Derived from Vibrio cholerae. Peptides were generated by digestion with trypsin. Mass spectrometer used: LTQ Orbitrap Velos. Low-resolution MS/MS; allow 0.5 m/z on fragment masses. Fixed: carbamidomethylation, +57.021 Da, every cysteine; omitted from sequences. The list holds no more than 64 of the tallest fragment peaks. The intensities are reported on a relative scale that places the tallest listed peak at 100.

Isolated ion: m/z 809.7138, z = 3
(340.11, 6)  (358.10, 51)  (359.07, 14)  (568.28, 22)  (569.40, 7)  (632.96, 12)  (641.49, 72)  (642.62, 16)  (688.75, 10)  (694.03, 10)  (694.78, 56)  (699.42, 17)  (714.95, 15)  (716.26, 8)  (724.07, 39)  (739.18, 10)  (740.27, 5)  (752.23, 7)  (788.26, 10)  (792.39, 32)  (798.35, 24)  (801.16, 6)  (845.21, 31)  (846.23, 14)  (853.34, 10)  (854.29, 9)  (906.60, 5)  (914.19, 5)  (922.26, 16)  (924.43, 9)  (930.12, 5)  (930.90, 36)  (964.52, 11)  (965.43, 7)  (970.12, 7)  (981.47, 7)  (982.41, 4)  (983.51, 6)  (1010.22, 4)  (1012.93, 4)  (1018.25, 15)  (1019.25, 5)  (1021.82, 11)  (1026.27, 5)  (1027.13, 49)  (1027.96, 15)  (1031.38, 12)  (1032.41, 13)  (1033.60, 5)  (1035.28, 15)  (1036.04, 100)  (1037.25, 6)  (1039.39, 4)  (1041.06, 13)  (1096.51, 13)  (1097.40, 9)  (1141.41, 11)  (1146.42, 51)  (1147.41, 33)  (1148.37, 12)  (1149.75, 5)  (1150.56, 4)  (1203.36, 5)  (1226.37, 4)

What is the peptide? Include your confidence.
SSGDNRVEWDGKDQNGNPLPGGK (0.99)

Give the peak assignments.
358.10	y4
568.28	y6
853.34	y9
981.47	y10
1096.51	y11
641.49	y13 2+
1041.06	y19 2+
716.26	b7
1031.38	b9
1146.42	b10
1203.36	b11
724.07	b13 2+
788.26	b14 2+
1035.28	b19 2+
1141.41	b22 2+
340.11	y4-H2O
964.52	y10-NH3
714.95	b13-H2O 2+
845.21	b15 2+ or b8
1032.41	y19-NH3 2+ or y19-H2O 2+
359.07	y4 M+1
569.40	y6 M+1
965.43	y10-NH3 M+1
982.41	y10 M+1
1097.40	y11 M+1
1147.41	b10 M+1

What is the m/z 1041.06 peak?
m/z 1041.06, ion y19 2+, the last 19 residues (NRVEWDGKDQNGNPLPGGK), charge 2+.

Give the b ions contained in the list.
b7, b9, b10, b11, b13, b14, b19 and b22.

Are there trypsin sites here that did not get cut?
2 missed, following R6 and K12.

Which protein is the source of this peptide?
Basal-body rod modification protein FlgD (flgD, A0A5C9Q0F6), residues 155 to 177; number of other genes with the same peptide: 1.